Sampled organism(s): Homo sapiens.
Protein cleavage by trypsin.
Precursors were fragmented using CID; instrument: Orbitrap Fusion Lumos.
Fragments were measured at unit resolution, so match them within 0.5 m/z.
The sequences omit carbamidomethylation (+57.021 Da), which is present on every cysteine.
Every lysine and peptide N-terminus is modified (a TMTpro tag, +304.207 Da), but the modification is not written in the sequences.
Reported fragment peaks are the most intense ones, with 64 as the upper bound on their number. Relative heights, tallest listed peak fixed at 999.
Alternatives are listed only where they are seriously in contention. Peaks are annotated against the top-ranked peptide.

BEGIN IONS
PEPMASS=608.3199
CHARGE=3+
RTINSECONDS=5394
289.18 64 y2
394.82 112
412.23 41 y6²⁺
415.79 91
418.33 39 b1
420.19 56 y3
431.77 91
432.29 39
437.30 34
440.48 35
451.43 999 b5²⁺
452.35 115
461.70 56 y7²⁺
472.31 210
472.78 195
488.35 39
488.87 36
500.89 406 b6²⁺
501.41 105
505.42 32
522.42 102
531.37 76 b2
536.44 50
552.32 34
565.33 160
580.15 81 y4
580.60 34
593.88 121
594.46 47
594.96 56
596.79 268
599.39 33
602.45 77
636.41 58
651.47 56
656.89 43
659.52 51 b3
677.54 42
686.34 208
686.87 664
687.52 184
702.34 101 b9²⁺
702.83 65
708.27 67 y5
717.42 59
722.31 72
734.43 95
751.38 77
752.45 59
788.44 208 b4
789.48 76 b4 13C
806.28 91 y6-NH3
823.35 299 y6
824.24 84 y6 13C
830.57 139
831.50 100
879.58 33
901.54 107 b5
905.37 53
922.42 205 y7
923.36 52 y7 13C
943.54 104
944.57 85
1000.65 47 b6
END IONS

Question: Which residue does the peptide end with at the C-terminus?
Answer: The residue is arginine (R).

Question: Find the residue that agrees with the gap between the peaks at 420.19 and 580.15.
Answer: Measured gap 159.96 versus residue mass 160.03: a match to cysteine (C) with carbamidomethylation.

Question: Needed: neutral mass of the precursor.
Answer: 1821.938 Da, obtained as 3 × (m/z − 1.00728).

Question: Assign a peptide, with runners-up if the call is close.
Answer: {"LLQEIVDQCMNR": "99%"}

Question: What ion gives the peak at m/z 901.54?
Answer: m/z 901.54 is assigned as b5, that is, the first 5 residues (LLQEI), charge 1+.

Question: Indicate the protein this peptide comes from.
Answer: Serine palmitoyltransferase 1 (SPTLC1, O15269), residues 411 to 422.